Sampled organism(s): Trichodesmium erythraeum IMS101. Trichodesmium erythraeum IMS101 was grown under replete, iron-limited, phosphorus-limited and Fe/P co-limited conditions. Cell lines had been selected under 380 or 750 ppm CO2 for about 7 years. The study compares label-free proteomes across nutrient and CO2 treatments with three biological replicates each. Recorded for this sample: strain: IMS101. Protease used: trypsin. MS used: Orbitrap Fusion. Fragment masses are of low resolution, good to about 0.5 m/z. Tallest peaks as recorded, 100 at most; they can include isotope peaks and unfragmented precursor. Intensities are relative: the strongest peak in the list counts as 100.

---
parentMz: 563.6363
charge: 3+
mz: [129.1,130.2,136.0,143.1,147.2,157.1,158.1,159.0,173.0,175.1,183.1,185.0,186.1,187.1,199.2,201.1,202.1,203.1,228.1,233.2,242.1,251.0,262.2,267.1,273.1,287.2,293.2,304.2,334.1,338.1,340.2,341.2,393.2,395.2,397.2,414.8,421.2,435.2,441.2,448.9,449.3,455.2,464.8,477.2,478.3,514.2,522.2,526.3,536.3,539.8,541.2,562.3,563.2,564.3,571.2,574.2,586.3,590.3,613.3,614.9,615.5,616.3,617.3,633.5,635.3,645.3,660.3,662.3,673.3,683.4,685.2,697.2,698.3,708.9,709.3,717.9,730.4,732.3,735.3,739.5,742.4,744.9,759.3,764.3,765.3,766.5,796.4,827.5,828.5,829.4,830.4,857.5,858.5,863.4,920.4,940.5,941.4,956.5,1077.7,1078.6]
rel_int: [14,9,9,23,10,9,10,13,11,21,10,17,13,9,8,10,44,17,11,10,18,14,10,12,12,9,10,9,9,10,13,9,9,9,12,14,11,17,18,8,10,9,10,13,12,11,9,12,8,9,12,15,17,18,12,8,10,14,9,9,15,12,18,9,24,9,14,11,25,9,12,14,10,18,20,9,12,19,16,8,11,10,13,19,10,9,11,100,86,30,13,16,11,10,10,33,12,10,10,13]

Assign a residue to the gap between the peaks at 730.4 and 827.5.
The residue matching the gap of 97.1 is proline (P), residue mass 97.1.

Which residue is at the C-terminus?
It is arginine (R).

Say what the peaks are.
157.1 is y1-18, 158.1 is y1-17, 175.1 is y1, 185.0 is b2-17, 202.1 is b2, 273.1 is b3, 615.5 is y5, 730.4 is y6, 827.5 is y7, 940.5 is y8, 941.4 is y8 isotope, 1077.7 is y9

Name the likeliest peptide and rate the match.
  SNAPLEHLPDEVLVR (prob. 99%)

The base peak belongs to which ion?
m/z 827.5 corresponds to y7, i.e. the last 7 residues (PDEVLVR), charge 1+.

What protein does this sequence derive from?
Uncharacterized protein (Tery_2048, Q113N5), residues 155 to 169.

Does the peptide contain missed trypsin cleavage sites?
Zero.